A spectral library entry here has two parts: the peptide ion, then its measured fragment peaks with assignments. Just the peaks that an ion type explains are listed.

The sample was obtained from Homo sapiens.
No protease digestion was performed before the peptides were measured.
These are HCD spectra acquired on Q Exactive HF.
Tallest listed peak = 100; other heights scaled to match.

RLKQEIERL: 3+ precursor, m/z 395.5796
84.046	56	immonium E-H2O
84.082	45	immonium K-NH3
86.098	100	immonium L/I
101.072	38	immonium Q
102.056	17	immonium E
132.103	24	y1
242.200	21	a2
254.674	21	b4-H2O 2+
255.165	20	b4-NH3 2+
263.679	22	b4 2+
270.195	49	b2
288.206	21	y2
328.201	15	b5 2+
385.218	13	y6-H2O 2+
389.904	56	precursor-NH3 3+
398.291	56	b3
417.250	66	y3
509.325	12	b4-NH3
530.335	58	y4
641.368	12	y5-H2O
659.379	43	y5
Reliability: secure